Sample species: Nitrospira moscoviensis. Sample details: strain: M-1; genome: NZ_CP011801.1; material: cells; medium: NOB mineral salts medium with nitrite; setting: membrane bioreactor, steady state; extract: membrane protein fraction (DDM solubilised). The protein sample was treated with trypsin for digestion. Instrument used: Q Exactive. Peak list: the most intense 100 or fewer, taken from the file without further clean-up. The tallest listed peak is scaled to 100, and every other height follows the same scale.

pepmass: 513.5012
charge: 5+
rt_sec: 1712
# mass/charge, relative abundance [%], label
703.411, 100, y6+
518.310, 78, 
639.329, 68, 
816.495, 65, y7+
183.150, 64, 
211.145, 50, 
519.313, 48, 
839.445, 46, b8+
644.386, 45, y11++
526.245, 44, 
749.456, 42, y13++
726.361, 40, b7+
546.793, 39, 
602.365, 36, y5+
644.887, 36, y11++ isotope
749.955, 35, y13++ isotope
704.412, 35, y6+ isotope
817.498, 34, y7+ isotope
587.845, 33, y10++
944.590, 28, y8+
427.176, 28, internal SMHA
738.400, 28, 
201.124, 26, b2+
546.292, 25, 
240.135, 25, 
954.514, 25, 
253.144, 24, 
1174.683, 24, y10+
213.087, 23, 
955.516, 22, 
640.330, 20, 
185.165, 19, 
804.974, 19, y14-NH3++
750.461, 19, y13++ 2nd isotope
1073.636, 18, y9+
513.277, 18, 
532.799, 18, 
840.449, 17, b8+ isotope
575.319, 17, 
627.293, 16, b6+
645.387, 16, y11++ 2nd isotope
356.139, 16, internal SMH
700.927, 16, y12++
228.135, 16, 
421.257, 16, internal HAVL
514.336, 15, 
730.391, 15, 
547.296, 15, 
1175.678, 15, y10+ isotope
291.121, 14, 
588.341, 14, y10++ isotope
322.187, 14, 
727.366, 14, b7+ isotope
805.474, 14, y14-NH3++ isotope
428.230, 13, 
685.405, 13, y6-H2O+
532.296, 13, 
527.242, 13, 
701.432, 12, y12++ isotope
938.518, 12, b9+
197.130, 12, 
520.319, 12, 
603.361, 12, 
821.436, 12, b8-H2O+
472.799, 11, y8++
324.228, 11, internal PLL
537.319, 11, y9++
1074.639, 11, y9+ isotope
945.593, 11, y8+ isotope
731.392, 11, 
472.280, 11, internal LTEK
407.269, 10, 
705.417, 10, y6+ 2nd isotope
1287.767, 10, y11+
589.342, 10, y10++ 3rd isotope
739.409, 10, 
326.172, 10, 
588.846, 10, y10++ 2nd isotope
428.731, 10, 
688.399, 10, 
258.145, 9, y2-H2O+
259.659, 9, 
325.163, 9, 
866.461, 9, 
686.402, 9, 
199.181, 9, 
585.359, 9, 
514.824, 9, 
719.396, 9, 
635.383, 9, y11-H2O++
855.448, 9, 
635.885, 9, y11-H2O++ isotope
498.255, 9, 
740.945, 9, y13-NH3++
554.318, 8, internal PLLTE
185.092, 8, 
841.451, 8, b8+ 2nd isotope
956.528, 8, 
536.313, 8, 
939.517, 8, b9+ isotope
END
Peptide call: SLSMHAVLVQPLLTEKITGLREK [near certain]
PTMs: none | Chemical formula: C114H199N31O33S | Monoisotopic mass: 2562.4567 Da | Intensity explained: 52% | Backbone bonds with an ion: 14 of 22 | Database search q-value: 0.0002 | Neutral mass: 2562.470 Da | Order not shown by the fragments: S1-L2, S3-A6, G19-K23